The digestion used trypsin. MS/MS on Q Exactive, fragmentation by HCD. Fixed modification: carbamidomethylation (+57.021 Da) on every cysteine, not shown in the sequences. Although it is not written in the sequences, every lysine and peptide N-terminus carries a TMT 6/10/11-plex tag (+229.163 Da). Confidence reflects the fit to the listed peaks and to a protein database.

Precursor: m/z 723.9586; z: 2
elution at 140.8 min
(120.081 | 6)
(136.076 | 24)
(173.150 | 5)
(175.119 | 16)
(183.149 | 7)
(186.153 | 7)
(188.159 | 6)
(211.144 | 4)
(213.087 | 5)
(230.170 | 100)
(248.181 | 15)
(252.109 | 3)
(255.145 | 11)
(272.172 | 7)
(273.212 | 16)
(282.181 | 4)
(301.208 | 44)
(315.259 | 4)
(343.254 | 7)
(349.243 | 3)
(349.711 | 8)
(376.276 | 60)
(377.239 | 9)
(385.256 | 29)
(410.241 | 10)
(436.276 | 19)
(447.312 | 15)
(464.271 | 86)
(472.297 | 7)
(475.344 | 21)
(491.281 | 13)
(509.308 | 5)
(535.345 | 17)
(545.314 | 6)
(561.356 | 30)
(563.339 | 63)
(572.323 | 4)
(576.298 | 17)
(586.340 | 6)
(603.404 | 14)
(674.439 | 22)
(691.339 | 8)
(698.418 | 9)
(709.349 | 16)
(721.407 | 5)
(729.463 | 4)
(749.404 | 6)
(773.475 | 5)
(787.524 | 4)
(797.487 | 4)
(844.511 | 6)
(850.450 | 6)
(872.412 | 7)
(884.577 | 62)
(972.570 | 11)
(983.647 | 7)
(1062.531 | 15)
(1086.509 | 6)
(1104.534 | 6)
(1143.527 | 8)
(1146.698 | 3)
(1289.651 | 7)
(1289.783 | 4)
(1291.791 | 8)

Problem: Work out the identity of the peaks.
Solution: y1 +K = 376.276, y2 +V = 475.344, y3 +Q = 603.404, y4 +A = 674.439, y5 +I = 787.524, y6 +P = 884.577, y7 +V = 983.647, y8 +Y = 1146.698, b1 +A = 301.208, b2 +Y = 464.271, b3 +V = 563.339, b5 +PI = 773.475, b6 +A = 844.511, b7 +Q = 972.570, a1 = 273.212, a2 = 436.276, a3 = 535.345, internal PI-CO = 183.149, internal PI = 211.144, internal PIA = 282.181, internal PIAQ = 410.241, internal PIAQV = 509.308, Y immonium = 136.076, whole tag = 230.170

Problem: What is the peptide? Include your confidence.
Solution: {"AYVPIAQVK": "very strong, 99%"}
Another precursor seems to contribute: IENYTPDLPR (2+, m/z 723.89): y1 = 175.119, y2 = 272.172, y3 = 385.256, b2 = 472.297, b3 = 586.340, b4 = 749.404, b5 = 850.450, b7 = 1062.531, y9 = 1104.534